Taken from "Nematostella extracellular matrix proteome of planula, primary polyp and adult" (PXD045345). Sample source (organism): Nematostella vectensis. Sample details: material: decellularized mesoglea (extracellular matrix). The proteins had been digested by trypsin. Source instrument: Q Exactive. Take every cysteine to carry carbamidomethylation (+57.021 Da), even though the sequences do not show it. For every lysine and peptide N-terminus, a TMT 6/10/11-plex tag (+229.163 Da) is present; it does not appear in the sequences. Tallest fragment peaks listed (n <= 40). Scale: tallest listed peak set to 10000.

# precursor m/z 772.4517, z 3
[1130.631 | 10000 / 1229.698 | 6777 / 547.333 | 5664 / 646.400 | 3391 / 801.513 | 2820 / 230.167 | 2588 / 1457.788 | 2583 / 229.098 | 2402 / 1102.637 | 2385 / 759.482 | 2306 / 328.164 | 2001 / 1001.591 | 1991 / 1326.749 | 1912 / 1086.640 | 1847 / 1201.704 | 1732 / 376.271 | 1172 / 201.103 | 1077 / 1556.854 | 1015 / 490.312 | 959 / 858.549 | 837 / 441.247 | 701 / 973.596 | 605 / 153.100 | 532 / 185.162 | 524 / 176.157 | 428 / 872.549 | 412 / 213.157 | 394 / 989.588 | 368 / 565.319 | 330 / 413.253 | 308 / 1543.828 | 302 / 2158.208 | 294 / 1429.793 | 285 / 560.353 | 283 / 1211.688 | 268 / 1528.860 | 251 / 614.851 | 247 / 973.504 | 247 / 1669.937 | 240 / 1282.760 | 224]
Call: VKDAEEVPMVLVGNK (confident, 99%)
Modifications: only the fixed ones | Elemental formula: C95[13C]12H182N21[15N]3O29S | Matched intensity: 95% | Backbone bonds with an ion: 12 of 14 | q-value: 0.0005 | Protein: small monomeric GTPase (NEMVEDRAFT_v1g247341, A7STP5) | Protein positions: 103-117 | Precursor neutral mass: 2314.333 Da | Order not shown by the fragments: V1-D3
Fragment assignments: 185.16: internal VL-CO; 201.10: internal PM-CO; 213.16: internal VL; 229.10: internal PM; 230.17: tag ion; 328.16: internal VPM; 376.27: y1; 441.25: internal PMVL; 490.31: y2; 547.33: y3; 646.40: y4; 759.48: y5; 801.51: b3; 858.55: y6; 872.55: b4; 973.60: a5; 989.59: y7; 1001.59: b5; 1086.64: y8; 1102.64: a6; 1130.63: b6; 1201.70: a7; 1211.69: b7-H2O; 1229.70: b7; 1326.75: b8; 1429.79: a9; 1457.79: b9; 1528.86: a10; 1556.85: b10; 1669.94: b11